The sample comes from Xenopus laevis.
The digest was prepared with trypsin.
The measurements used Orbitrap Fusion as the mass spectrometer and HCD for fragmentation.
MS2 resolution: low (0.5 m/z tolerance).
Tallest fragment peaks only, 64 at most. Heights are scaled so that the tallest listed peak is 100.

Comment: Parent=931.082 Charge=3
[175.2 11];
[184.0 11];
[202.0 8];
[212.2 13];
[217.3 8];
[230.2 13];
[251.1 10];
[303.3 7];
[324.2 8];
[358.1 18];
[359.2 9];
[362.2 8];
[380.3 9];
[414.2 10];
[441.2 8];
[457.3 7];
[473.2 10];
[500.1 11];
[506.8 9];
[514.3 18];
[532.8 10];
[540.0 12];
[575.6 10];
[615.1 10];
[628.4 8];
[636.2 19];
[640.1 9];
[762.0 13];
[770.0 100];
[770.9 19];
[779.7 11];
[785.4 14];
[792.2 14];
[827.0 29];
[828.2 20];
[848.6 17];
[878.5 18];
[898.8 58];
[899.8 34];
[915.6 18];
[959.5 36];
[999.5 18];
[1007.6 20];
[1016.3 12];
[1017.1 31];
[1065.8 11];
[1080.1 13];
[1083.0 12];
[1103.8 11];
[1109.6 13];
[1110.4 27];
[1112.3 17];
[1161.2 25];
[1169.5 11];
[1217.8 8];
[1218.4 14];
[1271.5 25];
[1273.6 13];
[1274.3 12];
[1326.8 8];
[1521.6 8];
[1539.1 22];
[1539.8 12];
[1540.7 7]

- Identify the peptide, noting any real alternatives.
  #1 NDQDTWDYTNPGLSGQGDAAGNPNKR: high, 99%

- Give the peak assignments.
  [(770.0, "y16++"), (959.5, "y19++"), (827.0, "y17++"), (1271.5, "y13"), (1007.6, "y20-H2O++"), (636.2, "y13++"), (358.1, "b3"), (514.3, "y4"), (999.5, "y10"), (1109.6, "y21++ or y11-H2O"), (230.2, "b2"), (212.2, "b2-H2O"), (1016.3, "y20++"), (175.2, "y1"), (500.1, "y10++"), (473.2, "b4"), (414.2, "y8++"), (1217.8, "y23++"), (202.0, "a2"), (628.4, "y5"), (1521.6, "y16-NH3"), (303.3, "y2")]

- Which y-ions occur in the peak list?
  y1, y2, y4, y5, y8, y10, y13, y16, y17, y19, y20 and y23.

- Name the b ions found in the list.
  b2, b3 and b4.

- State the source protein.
  Heterogeneous nuclear ribonucleoprotein L (hnrnpl.L, A0A1L8F917), residues 228 to 253.